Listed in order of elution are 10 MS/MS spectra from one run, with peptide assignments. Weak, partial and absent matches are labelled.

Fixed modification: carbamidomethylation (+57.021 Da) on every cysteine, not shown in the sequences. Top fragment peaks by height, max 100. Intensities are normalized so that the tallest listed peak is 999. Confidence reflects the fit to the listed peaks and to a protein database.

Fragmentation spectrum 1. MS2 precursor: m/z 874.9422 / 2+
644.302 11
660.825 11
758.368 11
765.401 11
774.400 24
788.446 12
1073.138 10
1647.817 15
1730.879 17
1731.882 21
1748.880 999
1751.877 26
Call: TTLKGDYSHTNEAIAK
Estimated probability: 0.60
Explained peaks: 1748.880 precursor, 1647.817 y15, 644.302 y12-H2O^2

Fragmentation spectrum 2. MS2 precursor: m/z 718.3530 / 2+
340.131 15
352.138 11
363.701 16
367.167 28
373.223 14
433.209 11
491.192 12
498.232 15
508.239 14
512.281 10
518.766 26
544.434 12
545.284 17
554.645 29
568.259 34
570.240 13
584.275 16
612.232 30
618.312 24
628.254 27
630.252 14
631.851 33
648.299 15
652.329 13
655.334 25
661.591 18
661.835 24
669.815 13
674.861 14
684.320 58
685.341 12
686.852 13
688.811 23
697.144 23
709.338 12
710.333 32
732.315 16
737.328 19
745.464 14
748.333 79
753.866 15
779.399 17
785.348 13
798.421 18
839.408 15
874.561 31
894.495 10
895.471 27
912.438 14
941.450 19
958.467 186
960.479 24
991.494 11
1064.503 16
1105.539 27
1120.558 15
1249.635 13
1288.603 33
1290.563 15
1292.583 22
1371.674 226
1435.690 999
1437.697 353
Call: DAYKPLPM[Oxidation]GDGQK
Estimated probability: 0.90
Modifications: oxidation on M8
Matched intensity: 45%
Explained peaks: 1435.690 precursor, 958.467 y9, 748.333 y7, 941.450 y9-NH3, 652.329 y12-NH3^2, 1249.635 y11, 709.338 precursor-H2O^2

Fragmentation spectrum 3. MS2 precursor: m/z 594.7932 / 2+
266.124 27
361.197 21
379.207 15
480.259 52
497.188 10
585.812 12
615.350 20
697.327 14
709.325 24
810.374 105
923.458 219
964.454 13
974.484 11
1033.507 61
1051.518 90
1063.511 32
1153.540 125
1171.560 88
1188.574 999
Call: HQLNTDASFR
Estimated probability: 0.90
Modifications: none
Matched intensity: 83%
Explained peaks: 1188.574 precursor, 923.458 y8, 810.374 y7, 1051.518 y9, 1033.507 y9-H2O, 480.259 y4, 266.124 b2, 709.325 b6, 361.197 b3-H2O, 379.207 b3

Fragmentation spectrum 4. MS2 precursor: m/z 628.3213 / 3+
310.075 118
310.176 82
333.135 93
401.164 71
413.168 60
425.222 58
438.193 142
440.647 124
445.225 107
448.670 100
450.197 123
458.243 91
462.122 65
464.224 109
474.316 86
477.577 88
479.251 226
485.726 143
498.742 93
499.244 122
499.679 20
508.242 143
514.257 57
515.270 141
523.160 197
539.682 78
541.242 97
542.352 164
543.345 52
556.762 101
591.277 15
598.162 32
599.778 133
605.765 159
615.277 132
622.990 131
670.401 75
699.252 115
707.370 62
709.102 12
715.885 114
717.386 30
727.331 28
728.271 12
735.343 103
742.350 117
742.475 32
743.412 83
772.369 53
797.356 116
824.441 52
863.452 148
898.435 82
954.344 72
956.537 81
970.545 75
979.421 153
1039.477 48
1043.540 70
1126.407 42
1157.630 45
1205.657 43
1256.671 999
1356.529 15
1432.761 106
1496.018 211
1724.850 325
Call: ASFFHHSIGGYHAAKPR
Estimated probability: 0.90
Modifications: none
Matched intensity: 10%
Explained peaks: 1724.850 y15, 742.350 b14^2, 715.885 y13^2, 464.224 b8^2, 707.370 y13-NH3^2, 727.331 b6

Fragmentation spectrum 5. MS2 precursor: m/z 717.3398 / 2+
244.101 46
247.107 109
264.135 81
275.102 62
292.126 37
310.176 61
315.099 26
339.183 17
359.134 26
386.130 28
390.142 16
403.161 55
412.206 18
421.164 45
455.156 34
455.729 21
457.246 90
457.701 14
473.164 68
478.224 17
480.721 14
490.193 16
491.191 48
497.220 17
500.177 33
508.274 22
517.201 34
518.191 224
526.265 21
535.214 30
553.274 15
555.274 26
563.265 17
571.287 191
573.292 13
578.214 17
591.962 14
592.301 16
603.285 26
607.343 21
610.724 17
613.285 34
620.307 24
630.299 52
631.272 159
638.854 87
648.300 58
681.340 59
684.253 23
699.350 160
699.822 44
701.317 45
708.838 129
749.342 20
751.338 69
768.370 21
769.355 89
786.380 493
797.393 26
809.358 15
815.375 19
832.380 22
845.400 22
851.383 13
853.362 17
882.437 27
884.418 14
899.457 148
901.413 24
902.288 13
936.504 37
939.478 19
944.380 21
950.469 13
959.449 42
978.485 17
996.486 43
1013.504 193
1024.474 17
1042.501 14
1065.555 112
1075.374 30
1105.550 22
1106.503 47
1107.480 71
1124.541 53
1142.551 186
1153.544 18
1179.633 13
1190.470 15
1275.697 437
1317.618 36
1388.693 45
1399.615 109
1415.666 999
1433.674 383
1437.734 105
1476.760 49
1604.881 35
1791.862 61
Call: QYENLSQNFYK
Estimated probability: 0.99
Modifications: none
Matched intensity: 48%
Explained peaks: 786.380 y6, 1433.674 precursor, 518.191 b4-NH3, 1013.504 y8, 571.287 y4, 1142.551 y9, 699.350 y5, 631.272 b5-NH3, 899.457 y7, 708.838 precursor-NH3^2, 457.246 y3, 769.355 y6-NH3, 264.135 a2, 1107.480 b9-NH3, 275.102 b2-NH3, 310.176 y2, 648.300 b5, 403.161 b3-H2O, 1124.541 y9-H2O, 630.299 b5-H2O, 1106.503 b9-H2O, 421.164 b3, 996.486 y8-NH3, 292.126 b2, 517.201 b4-H2O, 535.214 b4, 882.437 y7-NH3, 620.307 a5, 768.370 y6-H2O, 563.265 y9-NH3^2, 553.274 y4-H2O

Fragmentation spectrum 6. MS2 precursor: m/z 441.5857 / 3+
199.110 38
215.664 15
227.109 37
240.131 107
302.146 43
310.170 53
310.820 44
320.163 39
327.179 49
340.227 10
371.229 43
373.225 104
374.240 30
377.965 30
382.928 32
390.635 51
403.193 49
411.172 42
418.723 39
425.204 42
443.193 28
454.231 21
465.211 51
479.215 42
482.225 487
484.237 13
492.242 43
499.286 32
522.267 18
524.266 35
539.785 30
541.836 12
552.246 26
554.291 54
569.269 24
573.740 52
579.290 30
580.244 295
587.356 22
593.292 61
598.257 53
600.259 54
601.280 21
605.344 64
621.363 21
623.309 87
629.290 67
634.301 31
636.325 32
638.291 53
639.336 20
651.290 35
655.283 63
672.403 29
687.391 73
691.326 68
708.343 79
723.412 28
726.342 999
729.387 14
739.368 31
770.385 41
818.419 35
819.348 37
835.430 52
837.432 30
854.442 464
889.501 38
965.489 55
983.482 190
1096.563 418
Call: IIIEKPFGYDK
Estimated probability: 0.99
Modifications: none
Matched intensity: 56%
Explained peaks: 726.342 y6, 482.225 y4, 854.442 y7, 1096.563 y9, 983.482 y8, 373.225 int KPF, 708.343 y6-H2O, 629.290 y5, 965.489 y8-H2O, 465.211 int PFGY, 371.229 int IEK, 492.242 y8^2, 425.204 y3, 418.723 y7-H2O^2, 539.785 y9-H2O^2

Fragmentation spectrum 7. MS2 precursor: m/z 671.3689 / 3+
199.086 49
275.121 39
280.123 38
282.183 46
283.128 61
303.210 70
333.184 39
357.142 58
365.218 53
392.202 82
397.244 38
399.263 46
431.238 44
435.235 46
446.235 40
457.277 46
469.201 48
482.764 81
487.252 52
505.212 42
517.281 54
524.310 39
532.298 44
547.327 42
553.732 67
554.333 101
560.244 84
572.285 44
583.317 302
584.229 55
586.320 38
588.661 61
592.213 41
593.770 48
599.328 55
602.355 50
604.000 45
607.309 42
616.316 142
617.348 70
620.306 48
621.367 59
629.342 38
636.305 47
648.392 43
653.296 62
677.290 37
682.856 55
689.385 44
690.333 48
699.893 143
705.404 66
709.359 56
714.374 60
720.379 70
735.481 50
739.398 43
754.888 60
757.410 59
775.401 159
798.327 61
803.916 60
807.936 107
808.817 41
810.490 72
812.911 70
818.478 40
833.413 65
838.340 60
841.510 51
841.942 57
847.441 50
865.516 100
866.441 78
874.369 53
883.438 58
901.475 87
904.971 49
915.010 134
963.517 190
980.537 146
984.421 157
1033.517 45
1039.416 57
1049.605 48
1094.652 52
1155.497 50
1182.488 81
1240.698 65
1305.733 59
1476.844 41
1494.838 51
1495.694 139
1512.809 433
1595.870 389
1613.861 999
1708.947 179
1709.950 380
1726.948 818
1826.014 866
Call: SVVLTNGTFLNGLIHIGEK
Estimated probability: 0.90
Modifications: none
Matched intensity: 50%
Explained peaks: 1613.861 y15, 1826.014 y17, 1726.948 y16, 1512.809 y14, 1595.870 y15-H2O, 1709.950 y16-NH3, 583.317 y5, 963.517 y9-NH3, 1708.947 y16-H2O, 980.537 y9, 699.893 y13^2, 901.475 b9-H2O, 1240.698 y11, 399.263 b4, 547.327 y10^2

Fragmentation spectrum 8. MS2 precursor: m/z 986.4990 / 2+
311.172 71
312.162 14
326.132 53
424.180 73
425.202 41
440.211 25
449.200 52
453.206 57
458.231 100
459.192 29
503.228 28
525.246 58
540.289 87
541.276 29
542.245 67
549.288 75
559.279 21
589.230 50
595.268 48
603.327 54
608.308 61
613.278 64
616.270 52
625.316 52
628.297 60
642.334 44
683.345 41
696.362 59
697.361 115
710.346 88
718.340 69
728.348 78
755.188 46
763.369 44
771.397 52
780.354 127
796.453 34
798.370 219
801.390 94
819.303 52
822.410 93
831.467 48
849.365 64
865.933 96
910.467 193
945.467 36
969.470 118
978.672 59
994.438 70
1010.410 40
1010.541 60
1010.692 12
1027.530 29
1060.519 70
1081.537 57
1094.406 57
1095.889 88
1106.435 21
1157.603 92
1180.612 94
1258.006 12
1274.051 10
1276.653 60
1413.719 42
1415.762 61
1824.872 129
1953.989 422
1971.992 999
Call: QLSETASVFVDVALSDYK
Estimated probability: 0.90
Modifications: none
Matched intensity: 20%
Explained peaks: 910.467 y8, 458.231 b4, 865.933 y16^2, 822.410 y15^2, 311.172 b3-H2O, 542.245 b5-NH3, 613.278 b6-NH3, 608.308 y5-NH3, 1276.653 b12, 696.362 y6, 625.316 y5, 1413.719 y13, 425.202 y3, 945.467 b9-H2O, 541.276 b5-H2O, 440.211 b4-H2O, 559.279 b5, 312.162 b3-NH3

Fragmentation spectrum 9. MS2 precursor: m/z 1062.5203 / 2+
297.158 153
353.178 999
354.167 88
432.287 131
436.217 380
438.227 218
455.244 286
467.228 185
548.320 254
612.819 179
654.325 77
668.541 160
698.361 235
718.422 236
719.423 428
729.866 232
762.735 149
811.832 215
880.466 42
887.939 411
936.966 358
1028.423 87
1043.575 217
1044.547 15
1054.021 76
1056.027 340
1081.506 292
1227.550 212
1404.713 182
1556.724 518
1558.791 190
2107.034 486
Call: IGHFLDKEVMQLYQDCK
Estimated probability: 0.60
Explained peaks: 1556.724 y12, 455.244 b4, 1054.021 precursor-NH3^2

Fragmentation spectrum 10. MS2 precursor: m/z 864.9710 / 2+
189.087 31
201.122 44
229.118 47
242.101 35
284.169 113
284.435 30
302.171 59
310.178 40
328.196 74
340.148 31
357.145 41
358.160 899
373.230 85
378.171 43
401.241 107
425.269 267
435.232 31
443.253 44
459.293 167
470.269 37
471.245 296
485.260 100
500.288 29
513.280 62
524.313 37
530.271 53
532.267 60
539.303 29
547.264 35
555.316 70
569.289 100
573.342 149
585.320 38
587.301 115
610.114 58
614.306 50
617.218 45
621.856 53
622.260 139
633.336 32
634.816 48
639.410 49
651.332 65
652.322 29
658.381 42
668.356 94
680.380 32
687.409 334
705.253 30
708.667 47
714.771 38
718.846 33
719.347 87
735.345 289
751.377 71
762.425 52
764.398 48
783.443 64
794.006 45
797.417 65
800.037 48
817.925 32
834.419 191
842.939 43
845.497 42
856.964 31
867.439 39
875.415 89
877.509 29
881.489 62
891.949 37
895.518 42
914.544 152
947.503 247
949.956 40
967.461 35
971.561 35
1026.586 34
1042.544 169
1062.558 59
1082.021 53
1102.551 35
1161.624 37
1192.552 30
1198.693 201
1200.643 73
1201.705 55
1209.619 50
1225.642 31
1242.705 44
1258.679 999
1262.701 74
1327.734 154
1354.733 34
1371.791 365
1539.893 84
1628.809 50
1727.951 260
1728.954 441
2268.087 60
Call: DLEIPTILVINMSDR
Estimated probability: 0.99
Modifications: none
Matched intensity: 35%
Explained peaks: 1258.679 y11, 358.160 b3, 471.245 b4, 735.345 y6, 947.503 y8, 834.419 y7, 622.260 y5, 651.332 b6-H2O, 229.118 b2, 443.253 a4, 201.122 a2, 895.518 b8, 1161.624 y10, 1354.733 y12-NH3, 340.148 b3-H2O, 877.509 b8-H2O
Looks chimeric with: TSLVEGVENILNLQAK/2 at m/z 864.47, with 189.087 b2, 302.171 b3, 401.241 b4, 459.293 y4, 587.301 b6, 1042.544 b10

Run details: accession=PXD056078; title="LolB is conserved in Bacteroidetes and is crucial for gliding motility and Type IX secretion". Origin (species): Flavobacterium johnsoniae. The peptides come from proteins digested with trypsin. Spectrometer: timsTOF Pro.